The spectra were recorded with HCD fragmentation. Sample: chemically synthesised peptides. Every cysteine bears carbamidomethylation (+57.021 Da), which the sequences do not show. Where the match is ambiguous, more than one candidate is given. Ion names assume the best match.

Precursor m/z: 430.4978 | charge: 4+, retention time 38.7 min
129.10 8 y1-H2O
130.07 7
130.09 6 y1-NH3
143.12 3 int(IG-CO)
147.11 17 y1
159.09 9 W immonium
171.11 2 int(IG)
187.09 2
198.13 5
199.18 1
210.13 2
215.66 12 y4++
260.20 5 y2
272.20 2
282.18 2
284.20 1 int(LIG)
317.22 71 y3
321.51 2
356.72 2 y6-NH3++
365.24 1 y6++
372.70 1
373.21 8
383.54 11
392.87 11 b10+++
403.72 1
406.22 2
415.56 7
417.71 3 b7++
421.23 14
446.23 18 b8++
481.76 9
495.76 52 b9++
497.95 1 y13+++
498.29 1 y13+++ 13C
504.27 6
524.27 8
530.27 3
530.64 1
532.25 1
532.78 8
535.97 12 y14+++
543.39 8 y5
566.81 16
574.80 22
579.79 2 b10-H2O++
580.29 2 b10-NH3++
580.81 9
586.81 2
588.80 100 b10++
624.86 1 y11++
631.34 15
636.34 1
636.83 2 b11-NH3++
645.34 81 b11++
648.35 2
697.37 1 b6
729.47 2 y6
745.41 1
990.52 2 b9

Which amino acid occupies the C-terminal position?
Lysine, symbol K.

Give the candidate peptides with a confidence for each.
  LNRSPEHGVWLIGLK - 0.99

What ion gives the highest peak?
m/z 588.80 is due to b10++, that is, the first 10 residues (LNRSPEHGVW), charge 2+.